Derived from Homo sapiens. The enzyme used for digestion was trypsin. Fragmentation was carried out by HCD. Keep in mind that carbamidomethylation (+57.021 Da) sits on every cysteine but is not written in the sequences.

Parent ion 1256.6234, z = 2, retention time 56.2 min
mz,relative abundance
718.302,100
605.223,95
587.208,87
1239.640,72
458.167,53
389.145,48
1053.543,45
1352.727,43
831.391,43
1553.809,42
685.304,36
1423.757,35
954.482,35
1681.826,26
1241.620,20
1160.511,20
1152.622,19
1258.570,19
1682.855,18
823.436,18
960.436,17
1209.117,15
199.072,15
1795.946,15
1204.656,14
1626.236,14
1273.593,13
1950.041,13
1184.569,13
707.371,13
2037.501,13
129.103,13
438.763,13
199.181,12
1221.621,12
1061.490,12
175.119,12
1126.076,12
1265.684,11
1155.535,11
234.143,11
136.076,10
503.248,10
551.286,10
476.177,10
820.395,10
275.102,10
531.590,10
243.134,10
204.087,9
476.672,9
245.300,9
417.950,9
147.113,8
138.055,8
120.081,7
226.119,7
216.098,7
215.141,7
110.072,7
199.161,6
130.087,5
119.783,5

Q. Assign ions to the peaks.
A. 147.11 y1+, 234.14 y2+, 551.29 y5+, 823.44 y8+, 954.48 y9+, 1053.54 y10+, 1152.62 y11+, 1239.64 y12+, 1352.73 y13+, 1423.76 y14+, 1681.83 y16+, 275.10 b2+, 389.15 b3+, 476.18 b4+, 605.22 b5+, 718.30 b6+, 831.39 b7+, 960.44 b8+, 1160.51 b10+, 1273.59 b11+, 129.10 y1-H2O+, 130.09 y1-NH3+, 1221.62 y12-H2O+, 458.17 b4-H2O+, 587.21 b5-H2O+, 215.14 internal EI-CO, 243.13 internal EI, 136.08 imm Y

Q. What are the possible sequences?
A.
1) [Gln->pyro-Glu]-QYNSEILEEAISVVMSGKMSVSK (99%)

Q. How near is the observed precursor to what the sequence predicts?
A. The deviation from the calculated m/z of 1256.6191 is +3.4 ppm.

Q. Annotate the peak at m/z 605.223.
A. m/z 605.223 is assigned as b5+, that is, the first 5 residues (QYNSE), charge 1+.

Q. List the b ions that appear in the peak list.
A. b2, b3, b4, b5, b6, b7, b8, b10 and b11.